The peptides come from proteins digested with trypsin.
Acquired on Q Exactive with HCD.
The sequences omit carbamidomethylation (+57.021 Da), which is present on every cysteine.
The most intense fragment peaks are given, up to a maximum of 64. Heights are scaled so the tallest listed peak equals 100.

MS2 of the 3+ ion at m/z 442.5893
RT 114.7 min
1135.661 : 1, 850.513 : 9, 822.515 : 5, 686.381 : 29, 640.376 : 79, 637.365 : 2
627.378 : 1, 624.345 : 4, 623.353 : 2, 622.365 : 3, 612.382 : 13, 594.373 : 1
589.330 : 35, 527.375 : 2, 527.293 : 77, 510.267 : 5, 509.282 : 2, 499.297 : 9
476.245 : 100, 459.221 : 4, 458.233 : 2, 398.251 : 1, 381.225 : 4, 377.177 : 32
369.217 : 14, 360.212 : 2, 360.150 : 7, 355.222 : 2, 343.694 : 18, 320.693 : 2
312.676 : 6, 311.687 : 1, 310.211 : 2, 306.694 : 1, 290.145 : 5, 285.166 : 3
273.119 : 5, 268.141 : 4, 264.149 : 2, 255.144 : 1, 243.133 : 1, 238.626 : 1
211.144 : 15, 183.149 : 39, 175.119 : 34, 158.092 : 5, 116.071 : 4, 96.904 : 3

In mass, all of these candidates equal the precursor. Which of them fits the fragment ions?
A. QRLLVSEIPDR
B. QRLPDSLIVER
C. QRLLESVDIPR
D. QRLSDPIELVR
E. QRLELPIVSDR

QRLELPIVSDR, candidate E.

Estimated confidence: 0.99
Assigned peaks: 158.092 -> y1-NH3; 175.119 -> y1; 183.149 -> internal-LP-CO; 211.144 -> internal-LP; 238.626 -> y4²⁺; 243.133 -> internal-LE; 255.144 -> b4-H2O²⁺; 264.149 -> b4²⁺; 268.141 -> b2-NH3; 273.119 -> y2-NH3; 285.166 -> b2; 290.145 -> y2; 310.211 -> internal-PIV; 311.687 -> b5-H2O²⁺; 320.693 -> b5²⁺; 343.694 -> y6²⁺; 360.150 -> y3-NH3; 360.212 -> b6-H2O²⁺; 369.217 -> b6²⁺; 377.177 -> y3; 381.225 -> b3-NH3; 398.251 -> b3; 458.233 -> y4-H2O; 459.221 -> y4-NH3; 476.245 -> y4; 499.297 -> a4; 509.282 -> b4-H2O; 510.267 -> b4-NH3; 527.293 -> b4; 589.330 -> y5; 612.382 -> a5; 622.365 -> b5-H2O; 623.353 -> b5-NH3; 640.376 -> b5; 686.381 -> y6; 822.515 -> a7; 850.513 -> b7